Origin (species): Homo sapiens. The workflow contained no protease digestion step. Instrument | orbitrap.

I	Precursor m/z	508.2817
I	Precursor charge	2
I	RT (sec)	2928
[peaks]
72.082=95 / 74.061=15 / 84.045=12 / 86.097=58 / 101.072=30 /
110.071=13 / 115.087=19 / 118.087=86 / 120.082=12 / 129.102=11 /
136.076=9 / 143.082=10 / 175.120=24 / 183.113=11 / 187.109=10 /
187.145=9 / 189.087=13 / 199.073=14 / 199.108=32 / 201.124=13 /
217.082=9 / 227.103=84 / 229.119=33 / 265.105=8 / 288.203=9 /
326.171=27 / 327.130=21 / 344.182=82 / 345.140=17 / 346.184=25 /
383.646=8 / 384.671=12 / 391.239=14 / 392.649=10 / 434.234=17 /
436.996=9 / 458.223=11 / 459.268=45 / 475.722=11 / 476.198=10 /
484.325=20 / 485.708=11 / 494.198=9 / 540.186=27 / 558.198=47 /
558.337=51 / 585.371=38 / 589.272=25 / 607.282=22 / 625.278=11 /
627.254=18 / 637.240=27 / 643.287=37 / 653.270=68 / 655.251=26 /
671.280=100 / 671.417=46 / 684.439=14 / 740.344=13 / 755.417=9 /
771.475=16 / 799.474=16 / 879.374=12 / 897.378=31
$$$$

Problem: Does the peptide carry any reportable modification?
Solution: No, none to report.

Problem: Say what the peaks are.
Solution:
175.12  y1 +R
346.18  y3 +GN
459.27  y4 +L
558.34  y5 +V
671.42  y6 +L
799.47  y7 +Q
217.08  b2 +DT
345.14  b3 +Q
458.22  b4 +L
199.07  b2-H2O
327.13  b3-H2O
189.09  a2
72.08  Imm-V
74.06  Imm-T
84.05  Imm-Q-NH3
86.10  Imm-L/I
101.07  Imm-Q

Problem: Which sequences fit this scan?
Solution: DTQLVLGNR - 0.99

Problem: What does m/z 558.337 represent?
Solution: Identity of m/z 558.337: y5 - the last 5 residues (VLGNR), charge 1+.

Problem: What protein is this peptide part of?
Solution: Protein lifeguard 3 (TMBIM1, Q969X1), residues 268 to 276.

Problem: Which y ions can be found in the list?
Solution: y1, y3, y4, y5, y6 and y7.

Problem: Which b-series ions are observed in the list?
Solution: b2, b3 and b4.